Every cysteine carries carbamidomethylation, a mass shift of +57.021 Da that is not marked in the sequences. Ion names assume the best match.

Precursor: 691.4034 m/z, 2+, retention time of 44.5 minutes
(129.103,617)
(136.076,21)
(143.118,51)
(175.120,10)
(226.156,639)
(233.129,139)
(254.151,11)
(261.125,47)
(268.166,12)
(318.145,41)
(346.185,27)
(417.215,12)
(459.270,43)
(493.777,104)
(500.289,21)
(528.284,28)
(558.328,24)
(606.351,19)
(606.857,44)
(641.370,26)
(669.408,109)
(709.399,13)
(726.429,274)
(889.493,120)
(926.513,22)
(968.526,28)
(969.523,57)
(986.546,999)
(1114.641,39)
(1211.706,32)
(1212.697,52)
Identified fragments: 175.120 [y1], 346.185 [y3], 459.270 [y4], 669.408 [y6], 726.429 [y7], 889.493 [y8], 986.546 [y9], 493.777 [y9(2+)], 1114.641 [y10], 1211.706 [y11], 606.351 [y11(2+)], 268.166 [b3], 709.399 [y7-NH3], 969.523 [y9-NH3], 143.118 [a2], 226.156 [int. PK], 233.129 [int. PY-CO], 261.125 [int. PY], 318.145 [int. PYG], 528.284 [int. PYGPI], 641.370 [int. PYGPII], 136.076 [imm(Y)]
Best hit: GIPKPYGPIINGR
Chance of being right: 0.99
Theoretical neutral mass: 1380.7878 Da | Mass error: +3.2 ppm | From protein: Protein-arginine deiminase type-1 (PADI1, Q9ULC6) | Protein positions: 597-609 | Protein's organism: Homo sapiens | Stretches of unproven order: G1-I2, P8-I9, N11-G12

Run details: Taxonomy: Homo sapiens. Precursors were fragmented using HCD.